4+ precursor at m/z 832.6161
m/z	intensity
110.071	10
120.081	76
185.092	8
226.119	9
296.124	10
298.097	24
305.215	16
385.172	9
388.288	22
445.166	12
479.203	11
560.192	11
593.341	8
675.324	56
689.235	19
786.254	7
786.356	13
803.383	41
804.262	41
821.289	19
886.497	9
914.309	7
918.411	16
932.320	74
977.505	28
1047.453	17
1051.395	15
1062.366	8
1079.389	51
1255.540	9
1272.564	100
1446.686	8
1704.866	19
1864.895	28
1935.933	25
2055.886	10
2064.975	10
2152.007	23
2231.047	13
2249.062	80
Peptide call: C(cam)HFDEDQFPSEAC(cam)K(tmtpro)PQEDQPVC(cam)SGR
Match probability: 98%
Mods: carbamidomethylation on C1, carbamidomethylation on C13, a TMTpro tag on K14 and carbamidomethylation on C22
Chemical formula: C132[13C]7H208N38[15N]2O49S3
Precursor mass error: +0.0 ppm
Taxon: Rattus norvegicus
Explained peaks:
1272.564 y11
2249.062 y17
120.081 F immonium
932.320 b7
675.324 y6
1079.389 b8
803.383 y7
804.262 b6
977.505 int. PSEAC(cam)K(tmtpro)
1864.895 y13
1935.933 y14
298.097 b2
2152.007 y16
689.235 b5
1704.866 y12
1047.453 y9
305.215 intact tag
918.411 y8
1051.395 a8
2231.047 y17-H2O
786.356 y7-NH3
445.166 b3
479.203 y4
560.192 b4
110.071 H immonium
2064.975 y15
2055.886 b14
1255.540 y11-NH3
226.119 int. PQ
385.172 int. PSEA
1062.366 b8-NH3
185.092 int. PS
593.341 int. C(cam)K(tmtpro)
914.309 b7-H2O
786.254 b6-H2O

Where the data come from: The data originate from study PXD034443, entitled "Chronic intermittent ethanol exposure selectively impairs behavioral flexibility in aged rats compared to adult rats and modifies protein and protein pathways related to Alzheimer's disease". The origin of the sample is Rattus norvegicus. Recorded for this sample: material: hippocampus; time: young adult (8 weeks old at start); tmt mix: ethanol gavage and water gavage rats; fraction: 1. For digestion, trypsin was used. The mass spectrometer used for acquisition was Q Exactive HF.